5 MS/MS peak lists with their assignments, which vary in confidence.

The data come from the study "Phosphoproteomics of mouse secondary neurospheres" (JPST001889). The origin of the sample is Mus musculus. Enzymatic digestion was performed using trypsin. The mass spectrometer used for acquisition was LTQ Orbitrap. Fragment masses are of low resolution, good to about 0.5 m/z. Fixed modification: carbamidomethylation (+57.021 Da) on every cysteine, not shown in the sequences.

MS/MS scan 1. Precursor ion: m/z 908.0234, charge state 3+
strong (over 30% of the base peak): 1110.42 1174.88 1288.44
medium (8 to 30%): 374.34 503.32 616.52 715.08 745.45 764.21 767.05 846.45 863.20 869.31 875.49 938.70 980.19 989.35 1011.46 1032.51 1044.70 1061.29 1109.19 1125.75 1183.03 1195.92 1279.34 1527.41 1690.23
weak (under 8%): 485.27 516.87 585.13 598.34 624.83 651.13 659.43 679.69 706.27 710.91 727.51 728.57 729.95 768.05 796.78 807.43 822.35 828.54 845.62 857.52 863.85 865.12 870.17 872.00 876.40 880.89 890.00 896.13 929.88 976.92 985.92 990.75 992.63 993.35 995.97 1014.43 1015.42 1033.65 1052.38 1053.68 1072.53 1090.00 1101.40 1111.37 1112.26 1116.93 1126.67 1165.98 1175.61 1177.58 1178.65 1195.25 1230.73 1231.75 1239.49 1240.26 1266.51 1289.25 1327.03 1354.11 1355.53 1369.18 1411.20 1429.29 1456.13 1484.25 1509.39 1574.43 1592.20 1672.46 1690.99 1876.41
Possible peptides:
  SS(+79.97)SQDS(+79.97)LDESMEAYWTELENIK [40%]
  SSS(+79.97)QDS(+79.97)LDESMEAYWTELENIK [35%]
  SS(+79.97)S(+79.97)QDSLDESMEAYWTELENIK [15%]
Positional isomers that this scan does not fully resolve.
Fragment ions (top candidate):
374.34 → y(3)
485.27 → y(4)-H2O
503.32 → y(4)
585.13 → b(5)
616.52 → y(5)
679.69 → b(12)-H3PO4^2
715.08 → b(13)-H3PO4^2
745.45 → y(6)
764.21 → b(13)^2 or y(12)^2
767.05 → b(7)-H3PO4
768.05 → b(7)-H3PO4 iso1
796.78 → b(14)-H3PO4^2
807.43 → y(13)^2
846.45 → y(7)
863.20 → y(14)-H2O^2 or y(14)-NH3^2
865.12 → b(7)
872.00 → y(14)^2
875.49 → parent-H3PO4^3
890.00 → b(15)-H3PO4^2
938.70 → b(15)^2
980.19 → b(8)
985.92 → y(16)^2
989.35 → b(16)^2
1011.46 → b(9)-H3PO4
1032.51 → y(8)
1033.65 → y(8) iso1
1044.70 → b(17)-H2O^2
1061.29 → b(18)-H3PO4^2
1109.19 → b(9)
1110.42 → b(18)^2
1125.75 → b(19)-H3PO4^2
1174.88 → b(19)^2
1177.58 → y(9)-H2O
1183.03 → b(20)-H3PO4^2
1239.49 → b(21)-H3PO4^2
1266.51 → y(10)
1279.34 → b(21)-H2O^2
1288.44 → b(21)^2
1527.41 → b(13)
1672.46 → b(14)-H2O

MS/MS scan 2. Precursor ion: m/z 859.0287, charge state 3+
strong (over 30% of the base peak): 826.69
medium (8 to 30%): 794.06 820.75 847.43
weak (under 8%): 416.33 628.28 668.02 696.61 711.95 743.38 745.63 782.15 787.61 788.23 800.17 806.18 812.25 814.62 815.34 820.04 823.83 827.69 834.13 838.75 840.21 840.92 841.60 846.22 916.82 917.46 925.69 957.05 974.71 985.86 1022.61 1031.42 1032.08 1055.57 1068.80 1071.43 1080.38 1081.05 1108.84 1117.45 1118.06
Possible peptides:
  GRSDPYHATTGPLS(+79.97)PSKDCGS(+79.97)PK [75%]
  GRSDPYHATT(+79.97)GPLSPSKDCGS(+79.97)PK [5%]
  anything else [20%]
Positional isomers that this scan does not fully resolve.
Fragment ions (top candidate):
416.33 → b(4)
711.95 → b(14)-H3PO4^2
788.23 → y(21)^3
826.69 → parent-H3PO4^3
974.71 → b(18)^2
1080.38 → y(19)^2
1117.45 → b(21)-H3PO4^2

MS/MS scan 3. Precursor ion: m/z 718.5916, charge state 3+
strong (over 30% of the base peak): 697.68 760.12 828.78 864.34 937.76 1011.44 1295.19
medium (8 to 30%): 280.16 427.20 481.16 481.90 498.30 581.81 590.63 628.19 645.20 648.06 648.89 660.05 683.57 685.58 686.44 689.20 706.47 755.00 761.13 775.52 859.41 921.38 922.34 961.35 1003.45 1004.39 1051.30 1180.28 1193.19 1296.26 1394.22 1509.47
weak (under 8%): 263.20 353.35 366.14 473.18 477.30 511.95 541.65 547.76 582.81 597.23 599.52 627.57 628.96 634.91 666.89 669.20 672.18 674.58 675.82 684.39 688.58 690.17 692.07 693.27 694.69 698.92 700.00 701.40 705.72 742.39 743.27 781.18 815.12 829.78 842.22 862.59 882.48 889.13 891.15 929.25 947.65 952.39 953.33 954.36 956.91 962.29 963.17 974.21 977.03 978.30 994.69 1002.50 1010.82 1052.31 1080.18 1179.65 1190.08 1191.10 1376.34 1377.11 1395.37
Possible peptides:
  YFAES(+79.97)DEEEDVDFAM(+15.99)FN [99%]
Fragment ions:
280.16 → y(2)
427.20 → y(3)
477.30 → b(8)-H3PO4^2
481.16 → y(4)-NH3
498.30 → y(4)
541.65 → b(9)-H3PO4^2
581.81 → b(9)-H2O^2
590.63 → b(9)^2
628.19 → y(5)-NH3
645.20 → y(5)
648.06 → b(10)^2
660.05 → b(5)-H2O
697.68 → b(11)^2
706.47 → b(12)-H3PO4^2
755.00 → b(12)^2
760.12 → y(6)
761.13 → y(6) iso1
828.78 → b(13)^2
859.41 → y(7)
864.34 → b(14)^2
922.34 → b(7)
937.76 → b(15)^2
953.33 → b(8)-H3PO4
974.21 → y(8)
1011.44 → b(16)^2
1051.30 → b(8)
1052.31 → b(8) iso1
1180.28 → b(9)
1295.19 → b(10)
1296.26 → b(10) iso1
1394.22 → b(11)
1395.37 → b(11) iso1
1509.47 → b(12)

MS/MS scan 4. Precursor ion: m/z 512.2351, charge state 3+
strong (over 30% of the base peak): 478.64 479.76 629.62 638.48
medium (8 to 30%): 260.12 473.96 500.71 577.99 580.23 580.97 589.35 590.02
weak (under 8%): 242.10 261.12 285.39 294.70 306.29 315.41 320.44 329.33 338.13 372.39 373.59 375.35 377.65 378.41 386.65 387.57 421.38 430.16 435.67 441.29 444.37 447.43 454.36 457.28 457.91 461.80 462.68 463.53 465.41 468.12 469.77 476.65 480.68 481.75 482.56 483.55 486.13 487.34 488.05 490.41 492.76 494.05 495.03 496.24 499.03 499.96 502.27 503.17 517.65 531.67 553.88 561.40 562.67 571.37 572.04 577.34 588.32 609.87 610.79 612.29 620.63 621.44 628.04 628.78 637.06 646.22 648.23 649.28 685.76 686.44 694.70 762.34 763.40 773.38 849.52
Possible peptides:
  RKSS(+79.97)FSNSADDIK [65%]
  RKS(+79.97)SFSNSADDIK [30%]
Positional isomers that this scan does not fully resolve.
Fragment ions (top candidate):
242.10 → y(2)-H2O
260.12 → y(2)
294.70 → b(5)-H3PO4^2
444.37 → b(7)^2
473.96 → b(9)-H3PO4^2
478.64 → b(8)-H2O^2
479.76 → parent-H3PO4^3
580.97 → b(10)^2
589.35 → b(11)-H3PO4^2
629.62 → b(11)-H2O^2 or b(11)-NH3^2
638.48 → b(11)^2
648.23 → y(6)
649.28 → y(6) iso1
694.70 → b(12)^2
762.34 → y(7)
763.40 → y(7) iso1

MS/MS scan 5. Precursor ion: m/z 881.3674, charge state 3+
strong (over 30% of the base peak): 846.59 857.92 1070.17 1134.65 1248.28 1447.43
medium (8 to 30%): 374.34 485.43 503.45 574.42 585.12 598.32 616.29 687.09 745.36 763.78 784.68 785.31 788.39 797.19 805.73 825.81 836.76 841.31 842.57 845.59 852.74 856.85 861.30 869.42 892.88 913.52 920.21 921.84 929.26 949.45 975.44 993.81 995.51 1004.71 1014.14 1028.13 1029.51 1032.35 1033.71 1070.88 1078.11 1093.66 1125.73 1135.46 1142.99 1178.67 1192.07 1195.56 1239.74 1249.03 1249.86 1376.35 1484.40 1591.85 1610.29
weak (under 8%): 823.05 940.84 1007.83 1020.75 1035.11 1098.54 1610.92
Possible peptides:
  SSS(+79.97)QDSLDESMEAYWTELENIK [35%]
  SS(+79.97)SQDSLDESMEAYWTELENIK [35%]
  SSSQDS(+79.97)LDESMEAYWTELENIK [15%]
  S(+79.97)SSQDSLDESMEAYWTELENIK [10%]
Positional isomers that this scan does not fully resolve.
Fragment ions (top candidate):
374.34 → y(3)
503.45 → y(4)
585.12 → b(5)
598.32 → y(5)-H2O or y(9)^2
616.29 → y(5)
745.36 → y(6)
763.78 → y(12)^2
785.31 → b(7)
805.73 → b(14)^2
846.59 → y(7)
949.45 → b(16)^2
1014.14 → b(17)^2
1020.75 → y(17)-H2O^2
1029.51 → y(17)^2 or b(9)
1032.35 → y(8)
1070.17 → b(18)^2
1098.54 → b(10)-H2O
1134.65 → b(19)^2
1142.99 → b(20)-H3PO4^2
1178.67 → y(9)-NH3
1192.07 → b(20)^2
1195.56 → y(9)
1239.74 → b(21)-H2O^2
1248.28 → b(21)^2
1376.35 → b(12)
1447.43 → b(13)